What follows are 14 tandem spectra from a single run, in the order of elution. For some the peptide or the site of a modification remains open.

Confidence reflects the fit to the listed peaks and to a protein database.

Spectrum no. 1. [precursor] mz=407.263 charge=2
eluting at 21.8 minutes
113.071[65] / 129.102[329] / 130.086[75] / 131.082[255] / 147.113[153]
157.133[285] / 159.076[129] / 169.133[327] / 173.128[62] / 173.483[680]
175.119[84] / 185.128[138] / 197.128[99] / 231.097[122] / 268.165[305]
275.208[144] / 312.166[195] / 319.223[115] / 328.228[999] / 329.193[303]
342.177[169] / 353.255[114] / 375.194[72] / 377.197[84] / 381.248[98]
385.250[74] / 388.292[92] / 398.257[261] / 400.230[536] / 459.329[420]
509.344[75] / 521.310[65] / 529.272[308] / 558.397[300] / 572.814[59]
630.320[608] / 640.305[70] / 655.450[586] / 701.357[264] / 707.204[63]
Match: GTPVAIKK, 99%
Intensity explained: 47%; Observed mass: 812.511 Da
Interpreted peaks:
m/z 129.102: y1-H2O
m/z 130.086: y1-NH3
m/z 131.082: a2
m/z 147.113: y1
m/z 159.076: b2
m/z 268.165: int PVA
m/z 275.208: y2
m/z 328.228: y6^2
m/z 381.248: int PVAI
m/z 388.292: y3
m/z 398.257: prec-H2O^2
m/z 459.329: y4
m/z 509.344: int PVAIK
m/z 521.310: b6-H2O
m/z 558.397: y5
m/z 655.450: y6

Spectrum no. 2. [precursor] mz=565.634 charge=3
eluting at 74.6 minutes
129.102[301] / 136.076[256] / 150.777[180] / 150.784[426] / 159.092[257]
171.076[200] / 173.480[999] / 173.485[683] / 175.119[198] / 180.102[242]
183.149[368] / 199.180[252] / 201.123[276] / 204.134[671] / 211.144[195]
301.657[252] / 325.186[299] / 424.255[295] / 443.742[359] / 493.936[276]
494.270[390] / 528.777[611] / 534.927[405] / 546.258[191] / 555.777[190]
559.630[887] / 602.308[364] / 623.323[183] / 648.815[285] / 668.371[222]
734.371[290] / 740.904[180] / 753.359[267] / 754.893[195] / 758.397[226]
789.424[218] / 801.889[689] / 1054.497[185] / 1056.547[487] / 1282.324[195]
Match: QSPINVPQYHVLDGK, 60%
Observed mass: 1693.880 Da
Interpreted peaks:
m/z 129.102: y1-H2O
m/z 136.076: imm. Y
m/z 204.134: y2
m/z 325.186: int PIN
m/z 424.255: int PINV
m/z 493.936: y13^3
m/z 494.270: y13^3+i
m/z 528.777: y9^2
m/z 559.630: prec-H2O^3
m/z 623.323: b11-H2O^2
m/z 668.371: y6
m/z 1056.547: y9

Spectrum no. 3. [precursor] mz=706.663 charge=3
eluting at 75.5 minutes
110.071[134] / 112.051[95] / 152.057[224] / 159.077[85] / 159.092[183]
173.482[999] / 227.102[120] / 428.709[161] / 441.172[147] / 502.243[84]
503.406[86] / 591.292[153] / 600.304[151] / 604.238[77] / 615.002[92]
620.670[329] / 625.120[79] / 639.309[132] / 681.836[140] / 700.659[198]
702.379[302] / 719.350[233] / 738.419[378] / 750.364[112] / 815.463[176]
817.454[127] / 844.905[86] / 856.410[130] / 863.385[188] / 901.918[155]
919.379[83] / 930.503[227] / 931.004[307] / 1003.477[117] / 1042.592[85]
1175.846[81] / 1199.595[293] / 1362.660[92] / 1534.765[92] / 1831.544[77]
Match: DSIDSTHYPVFHQMEGVR, 90%
Intensity explained: 36%; Observed mass: 2116.967 Da
Interpreted peaks:
m/z 110.071: imm. H
m/z 428.709: y7^2
m/z 441.172: int DSTH
m/z 502.243: y8^2
m/z 591.292: y5
m/z 600.304: y10^2
m/z 639.309: y16^3
m/z 681.836: y11^2
m/z 700.659: prec-H2O^3
m/z 719.350: y6
m/z 750.364: y12^2
m/z 856.410: y7
m/z 901.918: y15^2
m/z 919.379: b8
m/z 1003.477: y8
m/z 1199.595: y10
m/z 1362.660: y11

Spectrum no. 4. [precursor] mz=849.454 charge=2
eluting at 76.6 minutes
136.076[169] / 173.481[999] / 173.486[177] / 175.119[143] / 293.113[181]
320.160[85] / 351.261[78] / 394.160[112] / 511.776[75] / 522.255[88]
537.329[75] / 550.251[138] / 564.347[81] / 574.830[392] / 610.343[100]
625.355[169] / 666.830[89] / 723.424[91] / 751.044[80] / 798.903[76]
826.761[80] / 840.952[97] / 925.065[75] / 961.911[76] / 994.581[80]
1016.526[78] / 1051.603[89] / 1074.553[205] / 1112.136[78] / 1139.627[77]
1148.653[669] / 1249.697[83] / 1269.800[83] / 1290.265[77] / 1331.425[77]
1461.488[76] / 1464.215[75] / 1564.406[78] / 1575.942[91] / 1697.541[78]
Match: GVYETPGGTILQVAHR, 99%
Intensity explained: 45%; Observed mass: 1696.893 Da
Interpreted peaks:
m/z 136.076: imm. Y
m/z 175.119: y1
m/z 293.113: int YE
m/z 320.160: b3
m/z 394.160: int YET
m/z 522.255: a5
m/z 550.251: b5
m/z 574.830: y11^2
m/z 610.343: y5
m/z 625.355: y12^2
m/z 723.424: y6
m/z 994.581: y9
m/z 1051.603: y10
m/z 1148.653: y11
m/z 1249.697: y12

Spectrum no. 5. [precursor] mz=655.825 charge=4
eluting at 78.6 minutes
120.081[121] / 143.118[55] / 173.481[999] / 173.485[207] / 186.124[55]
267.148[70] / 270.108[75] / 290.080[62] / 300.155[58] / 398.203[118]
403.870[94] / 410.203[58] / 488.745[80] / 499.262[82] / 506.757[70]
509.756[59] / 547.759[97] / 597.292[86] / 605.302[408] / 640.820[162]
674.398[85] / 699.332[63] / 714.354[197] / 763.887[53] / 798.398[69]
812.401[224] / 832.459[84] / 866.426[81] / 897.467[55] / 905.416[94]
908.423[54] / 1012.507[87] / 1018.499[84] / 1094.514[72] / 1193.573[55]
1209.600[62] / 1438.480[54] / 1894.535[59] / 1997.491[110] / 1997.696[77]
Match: GAPHVLVMC(+57.02)EVFAPDGKPHSTNTR, 90%
Intensity explained: 43%; Observed mass: 2619.271 Da
Interpreted peaks:
m/z 120.081: imm. F
m/z 270.108: int PDG
m/z 398.203: int PDGK
m/z 403.870: y11^3
m/z 499.262: y9^2
m/z 547.759: b10^2
m/z 597.292: b11^2
m/z 605.302: y11^2
m/z 640.820: y12^2
m/z 674.398: b7
m/z 714.354: y13^2
m/z 763.887: y14^2
m/z 812.401: y7
m/z 908.423: y16^2
m/z 1094.514: b10
m/z 1193.573: b11
m/z 1209.600: y11

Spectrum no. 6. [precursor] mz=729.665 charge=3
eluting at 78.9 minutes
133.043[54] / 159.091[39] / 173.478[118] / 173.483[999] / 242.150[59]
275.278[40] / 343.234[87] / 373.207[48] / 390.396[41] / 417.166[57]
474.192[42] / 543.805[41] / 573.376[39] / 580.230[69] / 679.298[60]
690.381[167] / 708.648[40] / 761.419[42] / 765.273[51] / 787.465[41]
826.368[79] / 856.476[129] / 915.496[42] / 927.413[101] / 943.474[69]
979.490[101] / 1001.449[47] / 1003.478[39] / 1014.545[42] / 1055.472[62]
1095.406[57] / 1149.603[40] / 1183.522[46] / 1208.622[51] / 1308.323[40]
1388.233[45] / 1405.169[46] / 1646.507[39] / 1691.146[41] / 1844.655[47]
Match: M(+15.99)GSTDAEGLC(+57.02)GIAM(+15.99)APSYPVK, 90%
Intensity explained: 19%; Observed mass: 2185.973 Da
Interpreted peaks:
m/z 133.043: imm. C(cam)
m/z 343.234: y3
m/z 690.381: y6
m/z 761.419: y7
m/z 765.273: b8
m/z 915.496: y9-CH4SO
m/z 979.490: y9
m/z 1095.406: b11
m/z 1149.603: y11

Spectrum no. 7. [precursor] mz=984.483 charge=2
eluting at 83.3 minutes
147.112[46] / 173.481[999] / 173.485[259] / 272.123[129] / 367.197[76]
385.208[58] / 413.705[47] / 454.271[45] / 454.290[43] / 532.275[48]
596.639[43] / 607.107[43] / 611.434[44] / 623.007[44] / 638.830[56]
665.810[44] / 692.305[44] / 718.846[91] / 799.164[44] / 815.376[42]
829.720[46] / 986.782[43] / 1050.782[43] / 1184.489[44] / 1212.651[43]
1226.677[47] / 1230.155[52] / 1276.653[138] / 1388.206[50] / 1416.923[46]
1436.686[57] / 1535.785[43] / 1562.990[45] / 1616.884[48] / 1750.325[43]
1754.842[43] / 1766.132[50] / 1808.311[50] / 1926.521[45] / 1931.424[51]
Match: EAALFC(+57.02)PSGTM(+15.99)TNQIAIK, 90%
Intensity explained: 24%; Observed mass: 1966.951 Da
Interpreted peaks:
m/z 147.112: y1
m/z 272.123: b3
m/z 367.197: b4-H2O
m/z 385.208: b4
m/z 532.275: b5
m/z 638.830: y12^2
m/z 692.305: b6
m/z 718.846: y13^2
m/z 1212.651: y12-CH4SO
m/z 1276.653: y12
m/z 1436.686: y13

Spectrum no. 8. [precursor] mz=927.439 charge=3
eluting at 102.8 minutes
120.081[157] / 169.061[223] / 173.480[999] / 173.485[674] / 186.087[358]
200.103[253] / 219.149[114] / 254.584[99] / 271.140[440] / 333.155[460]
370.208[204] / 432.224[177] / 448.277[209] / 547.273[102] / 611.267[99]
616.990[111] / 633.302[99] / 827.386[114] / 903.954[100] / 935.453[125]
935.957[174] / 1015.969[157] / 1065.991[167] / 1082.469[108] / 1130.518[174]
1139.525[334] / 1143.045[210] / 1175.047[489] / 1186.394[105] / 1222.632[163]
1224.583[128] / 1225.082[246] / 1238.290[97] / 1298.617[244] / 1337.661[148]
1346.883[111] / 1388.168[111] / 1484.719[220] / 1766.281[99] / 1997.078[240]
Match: GQFVAFTC(+57.02)PHIGNVGINLEDM(+15.99)ESTK, 90%
Intensity explained: 43%; Observed mass: 2779.295 Da
Interpreted peaks:
m/z 120.081: imm. F
m/z 169.061: b2-NH3
m/z 186.087: b2
m/z 333.155: b3
m/z 432.224: b4
m/z 547.273: y5-CH4SO
m/z 611.267: y5
m/z 633.302: b6-NH3
m/z 935.453: y17^2
m/z 935.957: y17^2+i
m/z 1065.991: y19^2
m/z 1082.469: y9
m/z 1130.518: y20-H2O^2
m/z 1139.525: y20^2
m/z 1143.045: y21-CH4SO^2
m/z 1175.047: y21^2
m/z 1224.583: y22^2
m/z 1225.082: y22^2+i
Likely interfering peptide: AQAVFDQEFQEITLSK (2+), giving b2 200.103, b3 271.140, b4 370.208, y4 448.277, y10 1222.632, y11 1337.661, y12 1484.719

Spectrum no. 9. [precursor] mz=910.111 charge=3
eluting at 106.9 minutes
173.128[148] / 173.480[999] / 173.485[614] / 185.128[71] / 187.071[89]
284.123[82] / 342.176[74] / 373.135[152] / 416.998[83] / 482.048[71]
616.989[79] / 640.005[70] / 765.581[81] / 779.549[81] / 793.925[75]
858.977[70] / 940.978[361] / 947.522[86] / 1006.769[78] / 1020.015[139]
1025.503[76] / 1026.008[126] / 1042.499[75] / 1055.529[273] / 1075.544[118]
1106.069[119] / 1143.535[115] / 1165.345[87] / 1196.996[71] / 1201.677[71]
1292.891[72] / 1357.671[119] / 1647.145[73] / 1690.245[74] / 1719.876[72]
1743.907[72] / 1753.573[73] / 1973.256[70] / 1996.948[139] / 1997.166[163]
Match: DAADFVASAPANVAATITPQHM(+15.99)LMNR, 50%; DAADFVASAPANVAATITPQHMLM(+15.99)NR, 40%
Observed mass: 2727.311 Da
Interpreted peaks, assuming the first:
m/z 187.071: b2
m/z 373.135: b4
m/z 940.978: y17^2
m/z 1020.015: y19^2
m/z 1042.499: y8
m/z 1055.529: y20^2
m/z 1143.535: y9
m/z 1357.671: y11

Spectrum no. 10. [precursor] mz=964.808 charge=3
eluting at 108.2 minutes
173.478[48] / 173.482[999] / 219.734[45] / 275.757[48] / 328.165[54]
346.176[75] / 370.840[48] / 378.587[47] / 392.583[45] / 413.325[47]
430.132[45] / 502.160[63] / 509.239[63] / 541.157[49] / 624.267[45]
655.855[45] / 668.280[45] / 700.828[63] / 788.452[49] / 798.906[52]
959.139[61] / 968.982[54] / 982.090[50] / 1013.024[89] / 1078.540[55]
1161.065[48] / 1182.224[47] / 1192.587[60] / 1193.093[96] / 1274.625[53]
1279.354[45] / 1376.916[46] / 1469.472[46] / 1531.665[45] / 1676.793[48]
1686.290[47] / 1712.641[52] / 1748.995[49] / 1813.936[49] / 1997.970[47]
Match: TPFYPMMPGHQLAEYNNLESAAAVIK, 60%
Observed mass: 2891.402 Da
Interpreted peaks:
m/z 328.165: b3-H2O
m/z 346.176: b3
m/z 509.239: b4
m/z 700.828: b12^2
m/z 788.452: y8
m/z 959.139: prec-NH3^3
m/z 1013.024: y19^2
m/z 1078.540: y20^2
m/z 1192.587: y22^2
m/z 1193.093: y22^2+i

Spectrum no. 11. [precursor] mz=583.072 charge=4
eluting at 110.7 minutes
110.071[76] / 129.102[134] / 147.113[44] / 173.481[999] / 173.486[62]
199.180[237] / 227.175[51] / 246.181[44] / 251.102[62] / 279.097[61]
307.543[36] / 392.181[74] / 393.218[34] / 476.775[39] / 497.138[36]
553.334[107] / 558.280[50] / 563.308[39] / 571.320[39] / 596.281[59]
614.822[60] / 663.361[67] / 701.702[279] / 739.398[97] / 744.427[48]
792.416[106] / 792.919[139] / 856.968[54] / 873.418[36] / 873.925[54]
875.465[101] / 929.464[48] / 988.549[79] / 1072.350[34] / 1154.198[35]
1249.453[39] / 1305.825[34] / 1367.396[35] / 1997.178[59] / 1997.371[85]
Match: LLDYIKPDFVHIMQAGEIVK, 99%
Intensity explained: 44%; Observed mass: 2328.259 Da
Interpreted peaks:
m/z 110.071: imm. H
m/z 129.102: y1-H2O
m/z 147.113: y1
m/z 199.180: a2
m/z 227.175: b2
m/z 246.181: y2
m/z 392.181: int LDY
m/z 563.308: y10^2
m/z 596.281: int PDFVH
m/z 663.361: y17^3
m/z 701.702: y18^3
m/z 739.398: y19^3
m/z 744.427: y7
m/z 792.416: y14^2
m/z 792.919: y14^2+i
m/z 875.465: y8
m/z 988.549: y9

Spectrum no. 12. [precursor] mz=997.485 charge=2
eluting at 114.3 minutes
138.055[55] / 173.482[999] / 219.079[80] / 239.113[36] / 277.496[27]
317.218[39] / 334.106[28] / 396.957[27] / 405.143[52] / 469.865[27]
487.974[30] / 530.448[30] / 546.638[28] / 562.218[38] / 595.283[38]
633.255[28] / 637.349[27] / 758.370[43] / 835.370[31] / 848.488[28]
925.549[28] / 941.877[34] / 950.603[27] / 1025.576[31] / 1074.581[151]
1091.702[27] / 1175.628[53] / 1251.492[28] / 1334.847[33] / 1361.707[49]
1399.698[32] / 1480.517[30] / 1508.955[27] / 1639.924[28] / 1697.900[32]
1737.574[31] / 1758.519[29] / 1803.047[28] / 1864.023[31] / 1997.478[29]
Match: AM(+15.99)ADLDWTPEFGLVDGLK, 90%
Intensity explained: 20%; Observed mass: 1992.955 Da
Interpreted peaks:
m/z 219.079: b2
m/z 317.218: y3
m/z 405.143: b4
m/z 633.255: b6
m/z 848.488: y8
m/z 1074.581: y10
m/z 1175.628: y11
m/z 1361.707: y12

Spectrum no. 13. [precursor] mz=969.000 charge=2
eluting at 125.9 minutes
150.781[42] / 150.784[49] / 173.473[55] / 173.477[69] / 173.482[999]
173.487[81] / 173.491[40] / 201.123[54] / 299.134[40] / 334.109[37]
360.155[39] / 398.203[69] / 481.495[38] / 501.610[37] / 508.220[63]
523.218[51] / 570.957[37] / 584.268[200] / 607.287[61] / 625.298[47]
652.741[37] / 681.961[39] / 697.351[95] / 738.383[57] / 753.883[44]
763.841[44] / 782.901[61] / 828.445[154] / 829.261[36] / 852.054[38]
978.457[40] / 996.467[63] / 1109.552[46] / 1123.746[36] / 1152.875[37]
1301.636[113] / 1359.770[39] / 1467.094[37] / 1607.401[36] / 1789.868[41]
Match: FYNTVIEELPSNVADLI, 90%
Intensity explained: 17%; Observed mass: 1935.985 Da
Interpreted peaks:
m/z 508.220: b4-H2O
m/z 607.287: b5-H2O
m/z 625.298: b5
m/z 738.383: b6
m/z 828.445: y8
m/z 978.457: b8-H2O
m/z 996.467: b8
m/z 1109.552: b9

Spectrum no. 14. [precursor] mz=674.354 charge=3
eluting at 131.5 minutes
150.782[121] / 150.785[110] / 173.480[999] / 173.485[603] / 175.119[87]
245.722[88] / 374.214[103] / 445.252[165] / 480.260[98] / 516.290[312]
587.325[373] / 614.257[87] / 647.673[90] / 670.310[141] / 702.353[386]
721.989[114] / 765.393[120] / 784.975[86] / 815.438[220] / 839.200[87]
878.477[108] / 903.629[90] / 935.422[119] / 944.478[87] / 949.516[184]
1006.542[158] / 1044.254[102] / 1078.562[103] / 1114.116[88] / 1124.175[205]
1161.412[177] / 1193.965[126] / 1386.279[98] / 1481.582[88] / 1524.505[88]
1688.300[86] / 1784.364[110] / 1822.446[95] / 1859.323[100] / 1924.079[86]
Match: GAPPWVGDLLAELDAAAQAR, 90%
Intensity explained: 30%; Observed mass: 2020.040 Da
Interpreted peaks:
m/z 175.119: y1
m/z 374.214: y3
m/z 445.252: y4
m/z 480.260: int PPWV
m/z 516.290: y5
m/z 587.325: y6
m/z 702.353: y7
m/z 815.438: y8
m/z 944.478: y9
m/z 1006.542: b10

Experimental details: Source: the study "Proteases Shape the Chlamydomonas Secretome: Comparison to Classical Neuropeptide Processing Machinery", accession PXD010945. This sample is of Chlamydomonas reinhardtii origin. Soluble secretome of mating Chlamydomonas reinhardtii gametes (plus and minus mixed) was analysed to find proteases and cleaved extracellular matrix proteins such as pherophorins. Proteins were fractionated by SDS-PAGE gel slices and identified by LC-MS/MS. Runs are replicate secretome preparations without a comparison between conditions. Conditions of this sample: material: soluble secretome of mating gametes; extract: SDS-PAGE gel slice, tryptic digest. Digested with trypsin. Acquisition details: instrument Orbitrap Fusion, fragmentation HCD.